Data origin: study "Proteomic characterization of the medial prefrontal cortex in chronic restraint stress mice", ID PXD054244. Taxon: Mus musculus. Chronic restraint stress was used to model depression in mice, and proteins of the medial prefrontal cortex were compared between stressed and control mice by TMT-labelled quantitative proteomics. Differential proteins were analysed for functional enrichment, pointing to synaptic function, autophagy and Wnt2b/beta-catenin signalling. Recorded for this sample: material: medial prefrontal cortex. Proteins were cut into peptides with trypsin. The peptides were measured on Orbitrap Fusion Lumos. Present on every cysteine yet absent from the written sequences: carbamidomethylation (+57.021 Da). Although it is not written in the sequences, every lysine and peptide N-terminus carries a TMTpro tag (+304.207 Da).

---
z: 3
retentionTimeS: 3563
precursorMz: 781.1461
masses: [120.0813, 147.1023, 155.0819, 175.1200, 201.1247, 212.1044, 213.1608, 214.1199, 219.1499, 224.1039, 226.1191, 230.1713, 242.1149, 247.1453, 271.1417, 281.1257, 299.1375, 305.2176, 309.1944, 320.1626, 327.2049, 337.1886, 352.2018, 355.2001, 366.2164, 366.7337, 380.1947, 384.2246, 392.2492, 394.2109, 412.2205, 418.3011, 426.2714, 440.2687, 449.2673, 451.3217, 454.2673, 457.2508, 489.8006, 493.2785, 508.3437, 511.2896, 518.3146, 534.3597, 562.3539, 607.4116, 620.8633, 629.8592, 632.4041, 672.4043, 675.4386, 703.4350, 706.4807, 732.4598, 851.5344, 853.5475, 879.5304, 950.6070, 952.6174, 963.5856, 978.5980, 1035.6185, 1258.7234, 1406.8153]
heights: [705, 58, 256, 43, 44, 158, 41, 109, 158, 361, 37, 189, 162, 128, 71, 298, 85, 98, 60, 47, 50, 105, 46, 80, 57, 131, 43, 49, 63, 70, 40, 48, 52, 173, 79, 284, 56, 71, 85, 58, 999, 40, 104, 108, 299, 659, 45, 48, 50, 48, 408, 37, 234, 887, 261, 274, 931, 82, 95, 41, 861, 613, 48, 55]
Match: SGLLGFVGPGSLVFVVGK
Confidence: very high
Next best: -
Mods: only the fixed ones | Precursor error: +4.2 ppm | Explained intensity: 79% | Bond coverage: 14 of 17 | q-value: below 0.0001 | Protein: Disco-interacting protein 2 homolog B (Dip2b, Q3UH60) | Organism: Mus musculus | Measured neutral mass: 2340.416 Da
Fragment ions:
y2	508.3437
b6	879.5304
b5	732.4598
b7	978.5980
F immonium	120.0813
y3	607.4116
b8	1035.6185
b4	675.4386
int(PGS-H2O)	224.1039
b3	562.3539
y1	451.3217
y5	853.5475
a6	851.5344
int(GP)	155.0819
y4	706.4807
int(PGS)	242.1149
int(GPG)	212.1044
int(FV-CO)	219.1499
int(FV)	247.1453
a3	534.3597
tag ion	305.2176
y6	952.6174
int(GPGS)	299.1375
a7	950.6070
int(PGSL)	355.2001
b2	449.2673
b1	392.2492
int(PGSLV)	454.2673
b11-H2O	1258.7234
int(SL)	201.1247
int(LV)	213.1608